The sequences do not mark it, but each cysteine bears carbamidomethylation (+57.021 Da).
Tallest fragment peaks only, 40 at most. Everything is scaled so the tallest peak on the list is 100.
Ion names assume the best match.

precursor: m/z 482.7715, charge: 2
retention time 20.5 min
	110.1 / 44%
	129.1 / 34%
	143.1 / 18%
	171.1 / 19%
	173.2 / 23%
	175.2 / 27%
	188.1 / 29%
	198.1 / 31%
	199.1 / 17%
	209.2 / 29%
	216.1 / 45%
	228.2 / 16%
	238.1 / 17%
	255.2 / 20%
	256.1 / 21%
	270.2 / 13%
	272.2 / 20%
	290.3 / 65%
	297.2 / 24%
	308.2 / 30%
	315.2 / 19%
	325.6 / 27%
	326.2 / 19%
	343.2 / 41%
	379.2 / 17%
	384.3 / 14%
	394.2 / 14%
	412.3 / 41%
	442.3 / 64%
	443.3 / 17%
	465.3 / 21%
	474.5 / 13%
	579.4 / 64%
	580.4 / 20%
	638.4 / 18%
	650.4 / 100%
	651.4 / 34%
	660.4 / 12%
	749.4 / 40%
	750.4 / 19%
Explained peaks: y6 = 650.4, y5++ = 290.3, y4 = 442.3, y5 = 579.4, b2 = 216.1, immonium H = 110.1, y3 = 343.2, y7 = 749.4, y6 isotope = 651.4, b2-H2O = 198.1, a2 = 188.1, y1 = 175.2, b3-H2O = 297.2, y2 = 272.2, y2-NH3 = 255.2, y5 isotope = 580.4, y7 isotope = 750.4, b3 = 315.2, y4 isotope = 443.3
Top candidate: NTVAHVAPR
Assignment confidence: confident
Mods: none
Formula: C41H69N15O12
Theoretical neutral mass: 963.5250 Da
Error: +3.6 ppm
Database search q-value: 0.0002
Species: Trypanosoma brucei
Residues the ladder does not order: N1-T2

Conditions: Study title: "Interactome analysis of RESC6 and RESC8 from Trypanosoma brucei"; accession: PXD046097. The analysed material came from Trypanosoma brucei. Sample conditions: strain: procyclic form 29-13; material: mitochondrial extract; extract: streptavidin pulldown of biotinylated proteins; genotype: RESC8-TurboID, RESC14 RNAi. Digest: trypsin. Mass spectrometer: Orbitrap Fusion Lumos. Fragmentation method: HCD. Expect fragment mass errors of up to 0.5 m/z.